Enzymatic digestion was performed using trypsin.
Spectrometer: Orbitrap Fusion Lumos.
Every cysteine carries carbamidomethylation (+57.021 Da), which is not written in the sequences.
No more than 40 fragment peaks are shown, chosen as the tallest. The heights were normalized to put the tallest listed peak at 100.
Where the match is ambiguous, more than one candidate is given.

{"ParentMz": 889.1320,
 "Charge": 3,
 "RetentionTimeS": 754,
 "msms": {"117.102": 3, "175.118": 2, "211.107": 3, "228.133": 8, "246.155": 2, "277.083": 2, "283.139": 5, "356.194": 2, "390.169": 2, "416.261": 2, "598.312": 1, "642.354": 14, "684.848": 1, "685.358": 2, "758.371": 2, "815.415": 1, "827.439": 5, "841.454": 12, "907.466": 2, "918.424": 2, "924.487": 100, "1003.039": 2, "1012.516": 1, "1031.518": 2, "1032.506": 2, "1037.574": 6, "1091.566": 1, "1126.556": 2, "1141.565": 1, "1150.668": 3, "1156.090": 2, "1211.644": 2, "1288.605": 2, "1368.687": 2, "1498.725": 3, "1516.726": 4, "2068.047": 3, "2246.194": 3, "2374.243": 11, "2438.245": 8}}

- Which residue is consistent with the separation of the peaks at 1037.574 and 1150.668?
  The interval measures 113.094 and matches leucine or isoleucine (L/I), residue mass 113.084.

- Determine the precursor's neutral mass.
  2664.374 Da, from (m/z − 1.00728) × 3.

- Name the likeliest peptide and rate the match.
  VQQELSRPGMLEM(ox)LLPGQPEAVAR
Estimated confidence: 99%

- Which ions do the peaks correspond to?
  y1 175.118, y2 246.155, y4 416.261, y6 642.354, y8 827.439, y9 924.487, y10 1037.574, y11 1150.668, y19 2068.047, y22 2438.245, b2 228.133, b3 356.194, b5 598.312, b6 685.358, b7 841.454, b10 1126.556, b12 1368.687, b12^2 684.848, b13^2 758.371, b18^2 1012.516, y9-NH3 907.466, y21-CH4SO 2246.194, y22-CH4SO 2374.243, b2-NH3 211.107, b13-NH3 1498.725, internal EM(ox) 277.083, internal PGQ 283.139, internal LEM(ox) 390.169

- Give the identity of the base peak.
  Peak m/z 924.487 -> y9: the last 9 residues (PGQPEAVAR), charge 1+.

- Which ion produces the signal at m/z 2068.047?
  That's y19 at m/z 2068.047, in other words the last 19 residues (SRPGMLEMLLPGQPEAVAR), charge 1+.